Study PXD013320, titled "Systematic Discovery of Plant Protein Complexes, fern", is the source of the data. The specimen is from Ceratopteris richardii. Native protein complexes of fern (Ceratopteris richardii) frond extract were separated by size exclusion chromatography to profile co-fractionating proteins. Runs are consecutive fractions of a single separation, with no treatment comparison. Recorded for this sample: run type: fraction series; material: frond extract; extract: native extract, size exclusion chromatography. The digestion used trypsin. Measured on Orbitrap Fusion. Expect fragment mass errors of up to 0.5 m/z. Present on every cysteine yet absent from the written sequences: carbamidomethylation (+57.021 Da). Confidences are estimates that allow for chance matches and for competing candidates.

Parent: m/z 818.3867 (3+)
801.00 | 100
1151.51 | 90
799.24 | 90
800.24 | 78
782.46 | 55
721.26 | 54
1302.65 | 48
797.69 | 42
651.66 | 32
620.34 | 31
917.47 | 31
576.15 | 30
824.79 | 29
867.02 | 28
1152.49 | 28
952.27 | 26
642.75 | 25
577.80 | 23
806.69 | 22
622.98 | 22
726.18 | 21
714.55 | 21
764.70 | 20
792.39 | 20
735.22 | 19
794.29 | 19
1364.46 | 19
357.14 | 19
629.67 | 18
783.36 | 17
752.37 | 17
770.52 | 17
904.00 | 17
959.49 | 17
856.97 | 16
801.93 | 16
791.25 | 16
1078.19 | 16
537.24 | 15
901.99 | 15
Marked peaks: b_12++ at 537.24 | y_10++ at 576.15 | y_5+ at 620.34 | b_14-H2O++ at 642.75 | b_14++ at 651.66 | y_6+ at 721.26 | y_13++ at 735.22 | y_14++ at 770.52 | b_18++ at 867.02 | b_19++ at 917.47 | y_10+ at 1151.51 | y_10+ isotope at 1152.49 | b_14+ at 1302.65
Best match: KGTESPAGVSASETPAYVTSDNER (confidence 0.90)
Molecular formula: C101H161N29O42; Matched intensity: 36%; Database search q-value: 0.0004; Protein match: Membrane insertase YidC/Oxa/ALB C-terminal domain-containing protein (KP509_26G029600, A0A8T2RM07); Residues: 425-448; Organism: Ceratopteris richardii; Neutral mass: 2452.138 Da; Residues the ladder does not order: K1-S10, E13-T14, P15-V18, S20-R24